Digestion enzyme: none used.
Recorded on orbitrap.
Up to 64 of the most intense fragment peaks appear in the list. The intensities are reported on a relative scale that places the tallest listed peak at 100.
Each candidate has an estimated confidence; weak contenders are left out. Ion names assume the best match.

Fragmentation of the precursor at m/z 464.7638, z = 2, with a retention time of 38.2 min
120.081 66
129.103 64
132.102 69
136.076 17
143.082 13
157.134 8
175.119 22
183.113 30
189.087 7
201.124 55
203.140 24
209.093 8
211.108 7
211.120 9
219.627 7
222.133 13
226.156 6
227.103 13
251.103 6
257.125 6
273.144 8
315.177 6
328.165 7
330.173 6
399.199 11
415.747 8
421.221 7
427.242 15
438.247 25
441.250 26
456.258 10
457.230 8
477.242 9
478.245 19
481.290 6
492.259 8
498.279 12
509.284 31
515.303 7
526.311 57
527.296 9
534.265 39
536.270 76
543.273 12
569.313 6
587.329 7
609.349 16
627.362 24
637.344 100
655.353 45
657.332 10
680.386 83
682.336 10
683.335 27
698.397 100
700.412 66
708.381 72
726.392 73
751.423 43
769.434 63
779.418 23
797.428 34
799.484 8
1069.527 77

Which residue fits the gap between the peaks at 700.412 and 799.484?
The gap is 99.072, which matches valine (V), residue mass 99.068.

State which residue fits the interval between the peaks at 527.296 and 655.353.
A gap of 128.057 fits glutamine (Q), residue mass 128.059.

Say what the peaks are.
{"y1+": 132.102, "a2+": 201.124, "y2+": 203.140, "b2-H2O+": 211.108, "b4-H2O++": 219.627, "internal-ARAQ": 427.242, "b4-H2O+": 438.247, "b4+": 456.258, "b5-H2O+": 509.284, "b5+": 527.296, "a6+": 627.362, "b6-H2O+": 637.344, "b6+": 655.353, "a7+": 698.397, "y7+": 700.412, "b7-H2O+": 708.381, "b7+": 726.392, "a8+": 769.434, "b8-H2O+": 779.418, "b8+": 797.428, "y8+": 799.484}

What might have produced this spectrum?
EVARAQAAL
Match confidence: almost certain

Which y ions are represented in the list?
y1, y2, y7 and y8.

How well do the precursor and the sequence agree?
The theoretical m/z is 464.7642, which gives an error of -0.8 ppm.

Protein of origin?
T-complex protein 1 subunit zeta (CCT6A, P40227), residues 12 to 20.